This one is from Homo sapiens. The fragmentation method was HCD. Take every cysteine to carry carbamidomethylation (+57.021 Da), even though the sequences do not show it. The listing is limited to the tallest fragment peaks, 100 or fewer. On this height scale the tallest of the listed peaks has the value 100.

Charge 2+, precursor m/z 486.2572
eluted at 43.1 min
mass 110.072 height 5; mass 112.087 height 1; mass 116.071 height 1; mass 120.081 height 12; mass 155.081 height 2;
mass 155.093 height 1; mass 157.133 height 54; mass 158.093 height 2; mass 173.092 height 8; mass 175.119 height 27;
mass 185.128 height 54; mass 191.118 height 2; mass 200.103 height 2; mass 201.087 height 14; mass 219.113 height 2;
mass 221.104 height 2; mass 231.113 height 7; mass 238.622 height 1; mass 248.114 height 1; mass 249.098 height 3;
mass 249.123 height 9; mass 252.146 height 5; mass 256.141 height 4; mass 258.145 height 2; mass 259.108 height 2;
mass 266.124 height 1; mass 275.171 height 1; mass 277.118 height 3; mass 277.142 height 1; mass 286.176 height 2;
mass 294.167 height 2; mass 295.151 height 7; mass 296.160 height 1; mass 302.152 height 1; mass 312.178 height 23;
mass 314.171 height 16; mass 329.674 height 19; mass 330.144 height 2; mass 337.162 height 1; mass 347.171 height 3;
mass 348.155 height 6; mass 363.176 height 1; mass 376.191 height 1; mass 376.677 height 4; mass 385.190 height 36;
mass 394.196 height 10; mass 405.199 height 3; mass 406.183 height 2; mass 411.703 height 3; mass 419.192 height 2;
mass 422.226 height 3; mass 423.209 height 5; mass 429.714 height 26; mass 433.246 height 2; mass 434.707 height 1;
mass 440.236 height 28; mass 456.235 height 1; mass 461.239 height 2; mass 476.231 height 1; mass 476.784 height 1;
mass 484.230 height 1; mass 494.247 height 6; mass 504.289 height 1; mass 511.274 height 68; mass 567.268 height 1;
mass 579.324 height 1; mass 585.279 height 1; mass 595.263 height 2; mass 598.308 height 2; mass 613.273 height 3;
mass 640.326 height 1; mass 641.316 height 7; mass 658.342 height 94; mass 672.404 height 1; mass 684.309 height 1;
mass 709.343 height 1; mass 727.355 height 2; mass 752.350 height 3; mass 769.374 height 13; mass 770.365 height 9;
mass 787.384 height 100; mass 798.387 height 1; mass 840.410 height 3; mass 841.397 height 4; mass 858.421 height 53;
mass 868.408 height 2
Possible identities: {"LAEFAQHR": 0.99}
PTMs: none; Formula: C43H66N14O12; Calculated monoisotopic mass: 970.4985 Da; Protein: BLOC-2 complex member HPS6 (HPS6, Q86YV9); Residues: 675-682; Precursor neutral mass: 970.500 Da; Residues the ladder does not order: none
Annotation: 787.38 (y6), 658.34 (y5), 511.27 (y4), 157.13 (a2), 185.13 (b2), 858.42 (y7), 385.19 (y6-H2O++), 440.24 (y3), 175.12 (y1), 429.71 (y7++), 312.18 (y2), 329.67 (y5++), 314.17 (b3), 201.09 (int. AE), 769.37 (y6-H2O), 120.08 (immonium F), 394.20 (y6++), 249.12 (int. EF-CO), 770.37 (y6-NH3), 173.09 (int. AE-CO), 295.15 (y2-NH3), 641.32 (y5-NH3), 348.16 (int. AEF), 494.25 (y4-NH3), 110.07 (immonium H), 423.21 (y3-NH3), 256.14 (y4++), 841.40 (y7-NH3), 277.12 (int. EF), 422.23 (y3-H2O), 347.17 (int. FAQ), 840.41 (y7-H2O), 286.18 (a3), 330.14 (int. AEF-H2O), 419.19 (int. AEFA), 158.09 (y1-NH3), 259.11 (int. EF-H2O), 191.12 (int. FA-CO), 219.11 (int. FA), 294.17 (y2-H2O), 200.10 (int. AQ), 433.25 (a4), 461.24 (b4), 484.23 (int. FAQH), 296.16 (b3-H2O), 337.16 (int. AQH), 112.09 (immonium R-NH3), 266.12 (int. QH)